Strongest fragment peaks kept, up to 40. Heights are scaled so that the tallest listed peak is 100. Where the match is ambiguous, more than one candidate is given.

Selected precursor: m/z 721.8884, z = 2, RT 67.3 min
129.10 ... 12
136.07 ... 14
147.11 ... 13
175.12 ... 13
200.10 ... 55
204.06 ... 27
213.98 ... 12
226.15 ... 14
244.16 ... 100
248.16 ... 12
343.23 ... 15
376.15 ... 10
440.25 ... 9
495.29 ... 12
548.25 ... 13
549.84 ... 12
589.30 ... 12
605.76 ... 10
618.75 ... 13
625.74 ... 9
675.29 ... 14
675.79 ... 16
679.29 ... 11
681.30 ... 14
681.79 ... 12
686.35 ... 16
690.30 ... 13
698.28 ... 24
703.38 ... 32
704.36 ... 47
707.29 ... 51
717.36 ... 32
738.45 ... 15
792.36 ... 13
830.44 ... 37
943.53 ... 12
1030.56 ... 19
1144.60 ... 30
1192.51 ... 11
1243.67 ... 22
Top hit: AQVNSLIQQNTAR
Confidence in the match: 0.99
Next best: none in contention
Elemental formula: C59H103N21O21
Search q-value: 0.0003
Neutral mass: 1441.762 Da
Stretches of unproven order: A1-Q2, Q9-A12
Identified fragments: y1 (175.12), b2 (200.10), y5 (589.30), y6 (717.36), y7 (830.44), y8 (943.53), y9 (1030.56), y10 (1144.60), y11 (1243.67)

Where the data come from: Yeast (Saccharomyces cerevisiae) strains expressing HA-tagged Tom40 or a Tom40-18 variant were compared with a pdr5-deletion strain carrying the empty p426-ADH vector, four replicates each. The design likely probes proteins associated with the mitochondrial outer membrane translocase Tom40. Experimental condition: organism: Saccharomyces cerevisiae. Cleaved with trypsin. Ions fragmented via HCD.